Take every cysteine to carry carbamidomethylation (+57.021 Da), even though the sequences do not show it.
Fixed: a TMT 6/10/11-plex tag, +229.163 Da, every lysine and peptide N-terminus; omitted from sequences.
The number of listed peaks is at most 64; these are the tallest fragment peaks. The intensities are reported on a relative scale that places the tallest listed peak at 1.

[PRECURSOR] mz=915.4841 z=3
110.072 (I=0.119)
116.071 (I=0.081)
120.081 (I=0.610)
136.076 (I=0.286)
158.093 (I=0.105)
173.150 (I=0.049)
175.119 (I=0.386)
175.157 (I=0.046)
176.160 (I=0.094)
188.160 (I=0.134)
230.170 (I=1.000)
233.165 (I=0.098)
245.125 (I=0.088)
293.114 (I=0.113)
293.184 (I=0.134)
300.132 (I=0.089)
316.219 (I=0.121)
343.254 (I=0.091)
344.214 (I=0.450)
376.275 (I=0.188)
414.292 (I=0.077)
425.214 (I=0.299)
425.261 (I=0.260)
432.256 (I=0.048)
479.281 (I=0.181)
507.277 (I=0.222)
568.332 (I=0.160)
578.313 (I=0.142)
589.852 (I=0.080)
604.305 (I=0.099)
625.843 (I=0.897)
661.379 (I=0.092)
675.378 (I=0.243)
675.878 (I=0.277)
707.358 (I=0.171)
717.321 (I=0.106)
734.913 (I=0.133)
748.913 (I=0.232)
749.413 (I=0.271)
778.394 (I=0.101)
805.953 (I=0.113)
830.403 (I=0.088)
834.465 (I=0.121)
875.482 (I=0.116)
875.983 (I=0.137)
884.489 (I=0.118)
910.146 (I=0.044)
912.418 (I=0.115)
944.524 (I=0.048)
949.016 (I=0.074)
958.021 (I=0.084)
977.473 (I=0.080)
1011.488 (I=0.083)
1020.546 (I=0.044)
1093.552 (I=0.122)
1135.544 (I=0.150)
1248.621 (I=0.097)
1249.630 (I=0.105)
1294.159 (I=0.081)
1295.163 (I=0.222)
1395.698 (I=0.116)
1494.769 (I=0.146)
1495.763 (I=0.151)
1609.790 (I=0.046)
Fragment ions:
175.119: y(1)+
425.214: y(3)+
717.321: y(5)+
830.403: y(6)+
977.473: y(7)+
1135.544: y(9)+
1248.621: y(10)+
1395.698: y(11)+
1494.769: y(12)+
1609.790: y(13)+
344.214: b(1)+
507.277: b(2)+
578.313: b(3)+
707.358: b(4)+
778.394: b(5)+
568.332: b(6)++
625.843: b(7)++
675.378: b(8)++
748.913: b(9)++
884.489: b(12)++
958.021: b(13)++
158.093: y(1)-NH3+
245.125: y(2)-NH3+
875.482: b(12)-H2O++
875.983: b(12)-NH3++
949.016: b(13)-H2O++
316.219: a(1)+
479.281: a(2)+
293.114: int(YE)
120.081: imm F
136.076: imm Y
230.170: cleaved tag
675.878: b(8)++ isotope
749.413: b(9)++ isotope
1249.630: y(10)+ isotope
1495.763: y(12)+ isotope
Likeliest peptide: NYAEAKDVFLGTFLYEYSR
Certainty: 99%
Mods: only the fixed ones | Chemical formula: C123[13C]8H192N26[15N]2O36 | Theoretical neutral mass: 2743.4263 Da | Bond coverage: 15 of 18 | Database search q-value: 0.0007 | Organism: Mus musculus | Neutral mass: 2743.430 Da

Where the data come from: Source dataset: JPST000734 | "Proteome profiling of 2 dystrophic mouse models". Sample: Mus musculus. The sample: strain: C57BL/6 background; material: tibialis anterior muscle; health: mixed: healthy and Duchenne muscular dystrophy models; time: 16 weeks of age; multiplexed genotypes: wild type, mdx, mdx52 (3 mice each); fraction: IEF fraction 62. Protease used: trypsin. Instrument and fragmentation method: Q Exactive, HCD.